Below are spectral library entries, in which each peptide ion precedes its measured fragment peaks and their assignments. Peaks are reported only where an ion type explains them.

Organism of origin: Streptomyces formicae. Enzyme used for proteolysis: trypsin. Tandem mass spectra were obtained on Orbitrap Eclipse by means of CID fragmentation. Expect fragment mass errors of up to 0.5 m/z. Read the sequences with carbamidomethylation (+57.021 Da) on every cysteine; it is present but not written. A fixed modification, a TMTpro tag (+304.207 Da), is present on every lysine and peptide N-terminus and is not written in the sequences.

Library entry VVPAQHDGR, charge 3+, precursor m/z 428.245
232.13	28	y2
242.56	15	y4^2
336.18	7	b4^2
347.17	19	y3
390.64	87	y7^2
404.28	25	b1
405.27	5	b1 M+1
422.36	23	parent-H2O^3
468.75	8	b6^2
484.19	51	y4
485.25	11	y4 M+1
503.35	100	b2
504.33	17	b2 M+1
526.32	33	b7^2
595.27	4	y5-NH3
612.30	20	y5
613.32	6	y5 M+1
671.46	18	b4
683.31	9	y6
780.39	12	y7
799.56	11	b5
Confidence: high

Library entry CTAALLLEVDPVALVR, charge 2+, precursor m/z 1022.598
637.38	10	b3
654.47	100	y6
655.44	11	y6 M+1
821.45	24	b5
868.56	15	y8
934.55	36	b6
997.61	17	y9
1047.59	15	b7
1110.70	19	y10
1176.73	20	b8
1223.75	19	y11
1275.69	14	b9
1336.85	8	y12
1390.82	86	b10
1391.79	11	b10 M+1
1407.87	15	y13
1579.94	8	y15
Confidence: high